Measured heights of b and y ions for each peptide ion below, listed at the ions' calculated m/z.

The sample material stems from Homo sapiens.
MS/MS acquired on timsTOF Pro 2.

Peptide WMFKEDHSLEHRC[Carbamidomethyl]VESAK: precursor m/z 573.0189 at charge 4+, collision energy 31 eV
218.150	40	y2
487.713	23	b7++
493.745	100	y8++
531.229	31	b8++
533.293	28	y5
558.267	17	y9++
593.290	55	b4
614.809	46	y10++
652.292	26	b10++
658.325	40	y11++
693.324	19	y6
726.854	53	y12++
784.368	25	y13++
837.360	28	b6
848.889	28	y14++
849.425	31	y7
912.937	10	y15++

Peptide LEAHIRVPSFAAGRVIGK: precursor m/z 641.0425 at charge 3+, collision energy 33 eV
243.134	6	b2
386.245	100	y8++
451.230	60	b4
502.288	84	b9++
551.822	58	y11++
575.822	55	b10++
611.341	51	b11++
629.409	58	y6
675.370	53	b13++
679.407	86	y13++
700.446	56	y7
720.415	40	b6
735.949	57	y14++
753.420	90	b14++
771.484	36	y8
802.955	58	b15++
804.478	6	y15++
819.484	66	b7
839.997	90	y16++
859.497	79	b16++
904.518	54	y17++
918.552	43	y9
1005.584	34	y10
1102.637	48	y11
1201.705	16	y12

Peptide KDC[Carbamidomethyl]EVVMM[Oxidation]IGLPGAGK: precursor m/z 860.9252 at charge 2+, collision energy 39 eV
332.193	34	y4
429.246	100	y5
533.202	78	b4
599.351	70	y7
632.271	73	b5
731.339	66	b6
859.471	40	y9
862.380	97	b7
990.511	74	y10
1089.579	40	y11
1122.499	40	b9
1292.605	21	b11

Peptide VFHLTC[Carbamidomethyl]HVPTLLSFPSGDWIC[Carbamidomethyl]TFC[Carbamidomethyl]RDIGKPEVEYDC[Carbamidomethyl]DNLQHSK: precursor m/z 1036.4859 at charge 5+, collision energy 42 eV
234.145	78	y2
384.203	43	b3
448.216	69	b7++
497.287	55	b4
497.750	77	b8++
499.262	83	y4
596.800	84	b10++
653.342	66	b11++
709.884	94	b12++
726.389	49	y6
753.400	100	b13++
826.935	57	b14++
841.416	56	y7
895.424	28	b7
994.493	70	b8
1016.476	61	y17++
1305.677	51	b11

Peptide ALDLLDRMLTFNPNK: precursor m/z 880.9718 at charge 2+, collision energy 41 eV
300.155	41	b3
358.208	100	y3
413.239	66	b4
472.251	31	y4
619.320	31	y5
641.350	43	b6
720.367	27	y6
797.452	60	b7
833.452	61	y7
928.492	55	b8
964.492	58	y8
1041.576	72	b9
1120.593	28	y9
1142.624	75	b10
1235.620	47	y10
1289.692	31	b11
1403.735	62	b12
1576.815	12	y13